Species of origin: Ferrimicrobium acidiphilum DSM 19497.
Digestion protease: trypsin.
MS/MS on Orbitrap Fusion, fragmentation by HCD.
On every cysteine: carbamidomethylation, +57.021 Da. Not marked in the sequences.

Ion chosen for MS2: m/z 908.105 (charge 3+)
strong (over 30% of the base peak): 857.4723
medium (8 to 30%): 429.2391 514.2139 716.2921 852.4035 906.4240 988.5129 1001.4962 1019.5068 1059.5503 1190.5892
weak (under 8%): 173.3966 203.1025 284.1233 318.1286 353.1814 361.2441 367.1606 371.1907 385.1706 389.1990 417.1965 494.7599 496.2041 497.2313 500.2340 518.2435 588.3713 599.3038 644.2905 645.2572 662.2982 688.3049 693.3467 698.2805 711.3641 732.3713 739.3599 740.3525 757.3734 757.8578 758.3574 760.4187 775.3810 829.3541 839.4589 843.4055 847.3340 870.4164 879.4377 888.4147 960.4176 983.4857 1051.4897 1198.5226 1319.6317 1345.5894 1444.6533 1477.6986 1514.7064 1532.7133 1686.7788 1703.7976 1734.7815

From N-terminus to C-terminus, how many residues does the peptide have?
Peptide length = 26 residues.

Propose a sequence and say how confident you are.
1. TTDVTGSIMLPEGTEMAMPGDNITIK (near certain)

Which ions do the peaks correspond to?
857.47	y8
988.51	y9
852.40	y16²⁺
1059.55	y10
1019.51	b10
429.24	y8²⁺
1001.50	b10-H2O
1190.59	y11
906.42	b9
514.21	internal PEGTE
888.41	b9-H2O
757.37	b8-H2O
1532.71	b15
775.38	b8
645.26	internal PEGTEM
318.13	b3
760.42	y7
1703.80	y16
1319.63	y12
662.30	b7
417.20	b4
361.24	y3
494.76	y9²⁺
644.29	b7-H2O
518.24	b5
588.37	y5
739.36	y14²⁺
497.23	internal PGDNI
1734.78	b17
1477.70	y14
1514.71	b15-H2O
284.12	internal PEG
385.17	internal PEGT
203.10	b2
839.46	y8-H2O
500.23	b5-H2O
1686.78	y16-NH3
Probably mixed in: EQIVFMGDFPLM(ox)TDR (2+, m/z 907.93): b3 371.19, y10 1198.52, y11 1345.59, y12 1444.65